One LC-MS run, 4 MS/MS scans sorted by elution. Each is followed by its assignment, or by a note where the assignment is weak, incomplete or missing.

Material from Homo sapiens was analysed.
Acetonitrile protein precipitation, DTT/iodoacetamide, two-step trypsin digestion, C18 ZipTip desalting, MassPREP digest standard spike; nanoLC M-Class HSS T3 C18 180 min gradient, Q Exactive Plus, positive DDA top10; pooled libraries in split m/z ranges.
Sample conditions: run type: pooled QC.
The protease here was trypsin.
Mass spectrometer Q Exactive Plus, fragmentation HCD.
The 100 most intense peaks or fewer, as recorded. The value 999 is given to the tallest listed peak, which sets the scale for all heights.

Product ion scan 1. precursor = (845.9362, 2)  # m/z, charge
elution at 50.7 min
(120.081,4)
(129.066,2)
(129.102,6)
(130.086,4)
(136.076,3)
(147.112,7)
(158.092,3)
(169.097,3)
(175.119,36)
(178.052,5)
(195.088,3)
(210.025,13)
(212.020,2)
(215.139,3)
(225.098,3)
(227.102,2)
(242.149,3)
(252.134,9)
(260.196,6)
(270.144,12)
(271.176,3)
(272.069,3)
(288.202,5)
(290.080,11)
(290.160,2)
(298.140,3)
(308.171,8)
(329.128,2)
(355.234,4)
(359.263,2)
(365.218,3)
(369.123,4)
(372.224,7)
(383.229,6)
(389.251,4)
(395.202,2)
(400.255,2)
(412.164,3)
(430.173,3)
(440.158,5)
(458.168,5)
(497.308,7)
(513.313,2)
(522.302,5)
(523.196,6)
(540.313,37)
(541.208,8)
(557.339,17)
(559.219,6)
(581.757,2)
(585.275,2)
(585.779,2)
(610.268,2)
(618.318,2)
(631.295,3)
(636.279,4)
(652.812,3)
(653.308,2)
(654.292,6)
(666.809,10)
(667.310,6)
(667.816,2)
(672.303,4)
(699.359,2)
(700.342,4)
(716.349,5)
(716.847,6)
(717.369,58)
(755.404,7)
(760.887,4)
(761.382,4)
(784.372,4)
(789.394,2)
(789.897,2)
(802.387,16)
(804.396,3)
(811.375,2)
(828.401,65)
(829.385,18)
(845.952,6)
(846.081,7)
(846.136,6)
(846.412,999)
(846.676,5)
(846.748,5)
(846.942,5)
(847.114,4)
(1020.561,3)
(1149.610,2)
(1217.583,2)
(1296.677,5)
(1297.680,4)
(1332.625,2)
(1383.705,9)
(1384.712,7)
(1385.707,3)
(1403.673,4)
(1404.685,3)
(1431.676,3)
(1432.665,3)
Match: IGHSFENRPMYVLK
Confidence: 0.99
Molecular formula: C77H119N21O20S
Assigned peaks: 120.081 Imm-F | 129.102 y1-H2O | 130.086 y1-NH3 | 136.076 Imm-Y | 147.112 y1 | 260.196 y2 | 290.160 b3-H2O | 308.171 b3 | 359.263 y3 | 395.202 b4 | 585.275 b10++ | 585.779 b10++ M+1 | 666.809 b11++ | 667.310 b11++ M+1 | 667.816 b11++ M+2 | 716.349 b12++ | 716.847 b12++ M+1 | 760.887 y12++ | 761.382 y12++ M+1 | 789.394 y13++ | 789.897 y13++ M+1 | 1020.561 y8 | 1149.610 y9 | 1296.677 y10 | 1297.680 y10 M+1 | 1332.625 b11 | 1383.705 y11 | 1384.712 y11 M+1 | 1385.707 y11 M+2 | 1431.676 b12

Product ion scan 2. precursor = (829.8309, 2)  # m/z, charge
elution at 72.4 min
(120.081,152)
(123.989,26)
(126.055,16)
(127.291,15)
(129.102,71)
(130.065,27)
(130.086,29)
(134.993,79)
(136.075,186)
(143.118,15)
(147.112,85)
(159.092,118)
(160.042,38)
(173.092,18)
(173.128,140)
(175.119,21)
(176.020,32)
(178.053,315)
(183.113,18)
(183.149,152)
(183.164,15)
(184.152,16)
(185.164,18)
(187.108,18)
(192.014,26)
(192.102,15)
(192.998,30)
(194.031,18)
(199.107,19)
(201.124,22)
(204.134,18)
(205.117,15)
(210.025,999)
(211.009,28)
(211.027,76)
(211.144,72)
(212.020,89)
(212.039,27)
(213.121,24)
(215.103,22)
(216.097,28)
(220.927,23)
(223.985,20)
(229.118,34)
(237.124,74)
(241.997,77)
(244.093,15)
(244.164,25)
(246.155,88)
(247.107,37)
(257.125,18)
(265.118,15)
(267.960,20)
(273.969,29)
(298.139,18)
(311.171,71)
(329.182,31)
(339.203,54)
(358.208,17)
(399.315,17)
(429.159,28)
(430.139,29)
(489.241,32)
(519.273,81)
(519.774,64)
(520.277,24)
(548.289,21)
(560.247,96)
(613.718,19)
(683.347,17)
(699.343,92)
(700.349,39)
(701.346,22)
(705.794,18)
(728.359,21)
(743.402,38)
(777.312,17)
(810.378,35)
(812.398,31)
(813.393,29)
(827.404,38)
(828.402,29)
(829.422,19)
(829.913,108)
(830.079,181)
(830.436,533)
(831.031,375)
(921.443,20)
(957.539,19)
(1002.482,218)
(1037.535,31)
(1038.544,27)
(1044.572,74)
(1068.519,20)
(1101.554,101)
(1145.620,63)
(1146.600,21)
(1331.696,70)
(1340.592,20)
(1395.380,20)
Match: no reliable match

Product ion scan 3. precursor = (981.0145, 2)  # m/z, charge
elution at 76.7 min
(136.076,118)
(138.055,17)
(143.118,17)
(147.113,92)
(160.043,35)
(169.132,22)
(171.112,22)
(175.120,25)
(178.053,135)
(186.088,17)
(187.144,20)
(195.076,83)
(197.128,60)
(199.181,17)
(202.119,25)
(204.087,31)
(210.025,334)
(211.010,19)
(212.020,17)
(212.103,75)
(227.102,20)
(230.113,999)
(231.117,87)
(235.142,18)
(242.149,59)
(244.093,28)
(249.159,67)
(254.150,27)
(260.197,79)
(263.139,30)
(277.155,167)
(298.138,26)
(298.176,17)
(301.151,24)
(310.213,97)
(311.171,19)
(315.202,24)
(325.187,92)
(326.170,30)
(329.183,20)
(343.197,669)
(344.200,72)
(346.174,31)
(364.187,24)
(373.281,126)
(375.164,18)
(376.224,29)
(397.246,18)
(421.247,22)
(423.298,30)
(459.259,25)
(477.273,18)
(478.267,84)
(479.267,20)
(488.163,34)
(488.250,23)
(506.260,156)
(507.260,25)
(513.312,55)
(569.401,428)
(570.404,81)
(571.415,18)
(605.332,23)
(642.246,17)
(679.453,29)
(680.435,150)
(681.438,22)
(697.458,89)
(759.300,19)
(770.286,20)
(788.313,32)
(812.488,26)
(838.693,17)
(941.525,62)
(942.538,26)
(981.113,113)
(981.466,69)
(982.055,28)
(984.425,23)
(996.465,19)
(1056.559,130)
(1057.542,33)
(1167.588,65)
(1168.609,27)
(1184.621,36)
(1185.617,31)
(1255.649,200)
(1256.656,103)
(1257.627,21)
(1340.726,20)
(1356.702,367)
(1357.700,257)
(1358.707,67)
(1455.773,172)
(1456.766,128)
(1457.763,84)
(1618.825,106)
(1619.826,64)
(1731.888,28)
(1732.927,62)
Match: TQLYVTAQDEDQPVLLK
Confidence: 0.99
Molecular formula: C87H141N21O30
Assigned peaks: 136.076 Imm-Y | 147.113 y1 | 169.132 internal PV-CO | 197.128 internal PV | 202.119 a2 | 212.103 b2-H2O | 230.113 b2 | 231.117 b2 M+1 | 235.142 internal YV-CO | 242.149 internal QL | 244.093 internal QD | 249.159 internal LY-CO | 260.197 y2 | 263.139 internal YV | 277.155 internal LY | 301.151 internal TAQ | 310.213 internal PVL | 315.202 a3 | 325.187 b3-H2O | 326.170 b3-NH3 | 343.197 b3 | 344.200 b3 M+1 | 346.174 internal YVT-H2O | 364.187 internal YVT | 373.281 y3 | 376.224 internal LYV | 423.298 internal PVLL | 477.273 internal LYVT | 478.267 a4 | 479.267 a4 M+1 | 488.163 internal QDED | 488.250 b4-H2O | 506.260 b4 | 507.260 b4 M+1 | 569.401 y5 | 570.404 y5 M+1 | 605.332 b5 | 680.435 y6-NH3 | 681.438 y6-NH3 M+1 | 697.458 y6 | 812.488 y7 | 941.525 y8 | 1056.559 y9 | 1167.588 y10-NH3 | 1184.621 y10 | 1185.617 y10 M+1 | 1255.649 y11 | 1256.656 y11 M+1 | 1356.702 y12 | 1357.700 y12 M+1 | 1358.707 y12 M+2 | 1455.773 y13 | 1456.766 y13 M+1 | 1457.763 y13 M+2 | 1618.825 y14 | 1619.826 y14 M+1

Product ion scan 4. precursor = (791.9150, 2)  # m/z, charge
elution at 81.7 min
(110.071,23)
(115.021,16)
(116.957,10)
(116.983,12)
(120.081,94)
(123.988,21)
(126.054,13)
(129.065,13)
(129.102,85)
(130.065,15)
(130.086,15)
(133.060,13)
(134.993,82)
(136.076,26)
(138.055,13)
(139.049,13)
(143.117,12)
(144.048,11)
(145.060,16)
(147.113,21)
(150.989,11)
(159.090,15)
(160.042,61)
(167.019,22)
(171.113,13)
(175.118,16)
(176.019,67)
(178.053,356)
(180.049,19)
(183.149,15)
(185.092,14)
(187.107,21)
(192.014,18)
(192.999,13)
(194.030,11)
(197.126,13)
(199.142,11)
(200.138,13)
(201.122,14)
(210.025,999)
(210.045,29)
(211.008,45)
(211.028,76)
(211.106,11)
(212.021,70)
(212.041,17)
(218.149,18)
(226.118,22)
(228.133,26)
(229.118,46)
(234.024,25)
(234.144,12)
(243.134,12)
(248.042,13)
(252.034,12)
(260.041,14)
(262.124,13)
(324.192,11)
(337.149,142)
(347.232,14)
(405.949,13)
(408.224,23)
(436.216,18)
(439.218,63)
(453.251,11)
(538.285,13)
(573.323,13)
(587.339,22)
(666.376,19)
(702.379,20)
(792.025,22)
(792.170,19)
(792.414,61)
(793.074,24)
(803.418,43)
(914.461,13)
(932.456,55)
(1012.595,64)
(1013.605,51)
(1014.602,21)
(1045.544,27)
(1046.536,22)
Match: (pyro)-QVIDVLETDKHFR
Confidence: 0.90
Molecular formula: C71H111N19O22
Assigned peaks: 110.071 Imm-H | 120.081 Imm-F | 175.118 y1 | 211.106 b2 | 324.192 b3 | 439.218 b4 | 538.285 b5 | 587.339 y4 | 803.418 y6 | 932.456 y7 | 1045.544 y8